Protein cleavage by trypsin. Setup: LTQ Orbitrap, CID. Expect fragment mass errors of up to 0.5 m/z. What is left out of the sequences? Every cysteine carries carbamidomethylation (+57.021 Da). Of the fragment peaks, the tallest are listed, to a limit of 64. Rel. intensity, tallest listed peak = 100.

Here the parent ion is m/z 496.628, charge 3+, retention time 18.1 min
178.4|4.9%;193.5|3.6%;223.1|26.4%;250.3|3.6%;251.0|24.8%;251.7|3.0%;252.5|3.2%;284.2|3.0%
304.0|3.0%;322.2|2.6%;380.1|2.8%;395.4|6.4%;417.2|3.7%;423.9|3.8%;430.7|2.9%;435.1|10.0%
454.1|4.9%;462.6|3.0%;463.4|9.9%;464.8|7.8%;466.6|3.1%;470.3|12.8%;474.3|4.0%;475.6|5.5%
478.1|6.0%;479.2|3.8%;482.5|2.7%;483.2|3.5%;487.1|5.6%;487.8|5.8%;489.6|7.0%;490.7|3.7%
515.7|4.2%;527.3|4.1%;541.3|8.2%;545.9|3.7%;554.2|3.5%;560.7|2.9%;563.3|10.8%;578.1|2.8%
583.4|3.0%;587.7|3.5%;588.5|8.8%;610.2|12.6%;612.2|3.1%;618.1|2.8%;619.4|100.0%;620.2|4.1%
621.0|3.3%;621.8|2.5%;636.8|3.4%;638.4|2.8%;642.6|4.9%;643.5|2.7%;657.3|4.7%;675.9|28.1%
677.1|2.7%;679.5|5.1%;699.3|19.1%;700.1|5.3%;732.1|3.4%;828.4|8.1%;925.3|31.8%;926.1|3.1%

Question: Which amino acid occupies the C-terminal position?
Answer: Arginine (R).

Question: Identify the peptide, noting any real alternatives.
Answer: HIALKPEGTAPVVR
Posterior probability: 0.99
Runners-up: none

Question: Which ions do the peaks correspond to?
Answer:
y4: 470.3
y5: 541.3
y7: 699.3
y8: 828.4
y9: 925.3
y9++: 463.4
y10++: 527.3
y12++: 619.4
y13++: 675.9
b2: 251.0
b3: 322.2
b4: 435.1
b5: 563.3
b4-H2O: 417.2
a2: 223.1
y9 13C: 926.1

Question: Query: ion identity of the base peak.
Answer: The ion y12++ gives the peak at m/z 619.4; it corresponds to the last 12 residues (ALKPEGTAPVVR), charge 2+.